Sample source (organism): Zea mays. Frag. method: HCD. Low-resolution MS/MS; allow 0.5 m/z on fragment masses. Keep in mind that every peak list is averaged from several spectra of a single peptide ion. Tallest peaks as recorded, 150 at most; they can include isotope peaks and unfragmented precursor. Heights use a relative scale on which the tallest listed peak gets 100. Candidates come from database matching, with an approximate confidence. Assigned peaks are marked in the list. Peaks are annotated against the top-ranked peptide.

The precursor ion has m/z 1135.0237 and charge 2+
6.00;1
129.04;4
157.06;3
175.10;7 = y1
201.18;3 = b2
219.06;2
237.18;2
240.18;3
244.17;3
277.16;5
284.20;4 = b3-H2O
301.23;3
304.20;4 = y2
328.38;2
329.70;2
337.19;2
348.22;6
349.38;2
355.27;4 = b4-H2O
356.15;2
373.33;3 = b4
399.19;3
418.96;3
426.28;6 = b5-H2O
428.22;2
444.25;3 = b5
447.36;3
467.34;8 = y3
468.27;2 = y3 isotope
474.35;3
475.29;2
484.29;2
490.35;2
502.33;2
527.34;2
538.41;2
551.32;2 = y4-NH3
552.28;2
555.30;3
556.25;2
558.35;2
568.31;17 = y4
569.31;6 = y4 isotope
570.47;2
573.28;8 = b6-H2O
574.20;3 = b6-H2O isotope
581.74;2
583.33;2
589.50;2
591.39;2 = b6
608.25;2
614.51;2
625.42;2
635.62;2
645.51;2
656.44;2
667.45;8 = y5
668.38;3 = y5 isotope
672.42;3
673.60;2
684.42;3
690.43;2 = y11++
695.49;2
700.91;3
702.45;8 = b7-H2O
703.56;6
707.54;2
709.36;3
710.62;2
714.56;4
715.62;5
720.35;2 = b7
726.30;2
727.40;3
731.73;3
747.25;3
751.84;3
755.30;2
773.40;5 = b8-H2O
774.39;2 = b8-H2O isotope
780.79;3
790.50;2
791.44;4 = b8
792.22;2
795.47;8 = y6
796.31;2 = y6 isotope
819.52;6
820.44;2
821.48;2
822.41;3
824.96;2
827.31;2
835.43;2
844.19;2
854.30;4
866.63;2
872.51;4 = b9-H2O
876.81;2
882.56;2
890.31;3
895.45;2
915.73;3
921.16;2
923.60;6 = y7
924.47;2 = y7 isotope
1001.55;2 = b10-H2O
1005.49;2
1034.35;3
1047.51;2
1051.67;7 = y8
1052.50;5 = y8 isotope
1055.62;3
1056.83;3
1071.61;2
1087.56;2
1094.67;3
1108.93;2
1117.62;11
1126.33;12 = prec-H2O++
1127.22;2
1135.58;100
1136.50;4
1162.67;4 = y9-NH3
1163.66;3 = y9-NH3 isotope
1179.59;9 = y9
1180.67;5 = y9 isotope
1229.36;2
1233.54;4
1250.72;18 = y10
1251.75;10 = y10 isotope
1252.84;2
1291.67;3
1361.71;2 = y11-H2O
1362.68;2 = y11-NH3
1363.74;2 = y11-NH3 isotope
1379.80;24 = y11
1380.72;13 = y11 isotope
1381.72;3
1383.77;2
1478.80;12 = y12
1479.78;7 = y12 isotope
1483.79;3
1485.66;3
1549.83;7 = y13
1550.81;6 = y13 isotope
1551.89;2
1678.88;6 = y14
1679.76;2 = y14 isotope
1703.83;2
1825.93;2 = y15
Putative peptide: EATAAM(ox)EAVEAQQQQVTYER
How sure: near certain, 99%
Chemical formula: C93H149N27O37S
Matched intensity: 46%
Bond coverage: 17 of 19
Stretches of unproven order: E1-A2, T3-A4